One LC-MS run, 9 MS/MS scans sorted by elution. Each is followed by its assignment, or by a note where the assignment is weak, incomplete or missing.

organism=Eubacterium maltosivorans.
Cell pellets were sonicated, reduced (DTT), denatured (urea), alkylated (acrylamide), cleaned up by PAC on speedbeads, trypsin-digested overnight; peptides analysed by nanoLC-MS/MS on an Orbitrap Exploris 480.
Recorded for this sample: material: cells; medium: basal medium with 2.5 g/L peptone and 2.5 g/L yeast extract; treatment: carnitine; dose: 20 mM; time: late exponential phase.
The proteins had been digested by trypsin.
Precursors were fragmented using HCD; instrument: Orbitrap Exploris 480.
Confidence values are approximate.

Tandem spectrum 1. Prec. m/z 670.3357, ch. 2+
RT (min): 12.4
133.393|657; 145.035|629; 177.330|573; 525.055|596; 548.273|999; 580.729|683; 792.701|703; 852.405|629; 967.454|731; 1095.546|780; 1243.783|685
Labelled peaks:
- y(8), 852.405
- y(9) +D, 967.454
- y(10) +K, 1095.546
- y(10) 2+, 548.273
Best match: LMKDGIGEGYTR
ID confidence: 0.90
Other candidates: nothing close

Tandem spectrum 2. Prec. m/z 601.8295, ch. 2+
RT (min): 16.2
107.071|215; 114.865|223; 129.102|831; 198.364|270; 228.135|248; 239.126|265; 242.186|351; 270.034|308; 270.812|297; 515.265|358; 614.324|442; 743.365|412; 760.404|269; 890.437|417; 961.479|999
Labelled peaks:
- y(5), 515.265
- y(6) +V, 614.324
- y(7) +E, 743.365
- y(8) +F, 890.437
- y(9) +A, 961.479
- b(2) +LK, 242.186
Best match: LKAFEVPEGGR
ID confidence: 0.99
Other candidates: nothing close

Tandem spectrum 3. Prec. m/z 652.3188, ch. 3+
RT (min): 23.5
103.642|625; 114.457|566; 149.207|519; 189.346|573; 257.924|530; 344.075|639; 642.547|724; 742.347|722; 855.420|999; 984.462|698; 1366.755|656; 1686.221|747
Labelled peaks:
- y(7), 855.420
- y(8) +E, 984.462
- y(13) 2+, 742.347
Best match: GSTLIADDVVEVSNHQDR
ID confidence: 0.60
Other candidates: other [0.40]

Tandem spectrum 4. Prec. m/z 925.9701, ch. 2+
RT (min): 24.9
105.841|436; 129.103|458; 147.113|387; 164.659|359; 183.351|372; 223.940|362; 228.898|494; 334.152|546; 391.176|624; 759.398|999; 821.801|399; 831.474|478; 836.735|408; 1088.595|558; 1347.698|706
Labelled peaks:
- y(1) +K, 147.113
- y(8), 831.474
- y(11) +GTV, 1088.595
- y(14) +GSD, 1347.698
- y(16) 2+ +GL, 759.398
- b(2) +FW, 334.152
- b(3) +G, 391.176
- y(1)-H2O, 129.103
Best match: FWGLGSDGTVGANKNSIK
ID confidence: 0.90
Other candidates: nothing close

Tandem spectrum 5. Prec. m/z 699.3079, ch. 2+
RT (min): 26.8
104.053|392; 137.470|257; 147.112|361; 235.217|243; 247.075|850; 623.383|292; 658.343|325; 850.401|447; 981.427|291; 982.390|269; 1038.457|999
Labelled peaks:
- y(1) +K, 147.112
- y(8), 850.401
- y(9) +M, 981.427
- y(10) +G, 1038.457
- b(2) +MD, 247.075
- M immonium, 104.053
Best match: MDIGMDTGDMLAK
ID confidence: 0.90
Other candidates: nothing close

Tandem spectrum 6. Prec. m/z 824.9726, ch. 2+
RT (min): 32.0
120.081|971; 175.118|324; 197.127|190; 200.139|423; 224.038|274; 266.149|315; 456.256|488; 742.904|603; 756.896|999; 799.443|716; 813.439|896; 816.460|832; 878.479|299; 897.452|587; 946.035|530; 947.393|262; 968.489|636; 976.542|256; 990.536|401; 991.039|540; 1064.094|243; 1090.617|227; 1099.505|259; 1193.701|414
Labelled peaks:
- y(1) +R, 175.118
- y(11), 1193.701
- b(4), 456.256
- b(8), 878.479
- b(10) +VL, 1090.617
- prec-NH3 2+, 816.460
Best match: RGIEPPIDVLPSLSR
ID confidence: 0.90
Other candidates: nothing close

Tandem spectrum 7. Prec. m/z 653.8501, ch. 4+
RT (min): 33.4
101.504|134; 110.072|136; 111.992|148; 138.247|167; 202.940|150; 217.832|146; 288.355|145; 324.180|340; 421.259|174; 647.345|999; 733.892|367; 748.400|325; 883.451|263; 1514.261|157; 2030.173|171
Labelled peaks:
- y(3) +FVR, 421.259
- y(5) +PE, 647.345
- y(5) 2+, 324.180
- y(6) +T, 748.400
- b(13) 2+, 733.892
- b(16) 2+ +IEG, 883.451
- H immonium, 110.072
Best match: KGHITEEMEKVALIEGVTPEFVR
ID confidence: 0.60
Other candidates: other [0.40]

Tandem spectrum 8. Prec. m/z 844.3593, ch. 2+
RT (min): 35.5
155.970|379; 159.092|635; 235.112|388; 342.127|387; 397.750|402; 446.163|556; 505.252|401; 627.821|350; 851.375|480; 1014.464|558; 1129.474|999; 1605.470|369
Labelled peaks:
- y(8), 851.375
- y(9) +Y, 1014.464
- y(10) +D, 1129.474
- b(4), 446.163
- W immonium, 159.092
Best match: SGDWLDYGWCSATAR
ID confidence: 0.90
Other candidates: nothing close

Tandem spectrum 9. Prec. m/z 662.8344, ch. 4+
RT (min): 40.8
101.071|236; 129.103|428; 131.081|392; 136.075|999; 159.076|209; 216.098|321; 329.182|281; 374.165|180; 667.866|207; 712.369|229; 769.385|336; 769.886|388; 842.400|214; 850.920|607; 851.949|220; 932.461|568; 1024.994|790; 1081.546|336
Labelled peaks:
- y(11) 2+, 712.369
- y(12) 2+ +N, 769.385
- y(13) 2+ +Y, 850.920
- y(14) 2+ +Y, 932.461
- y(16) 2+ +GQ, 1024.994
- y(17) 2+ +I, 1081.546
- b(2) +SA, 159.076
- b(4) +SQ, 374.165
- y(1)-H2O, 129.103
- y(13)-NH3 2+, 842.400
- a(2), 131.081
- internal SQ, 216.098
- internal SQI, 329.182
- Q immonium, 101.071
- Y immonium, 136.075
- y(12) 2+ iso1, 769.886
Best match: SASQIIGQYYNFLRYGYEGYKK
ID confidence: 0.90
Other candidates: nothing close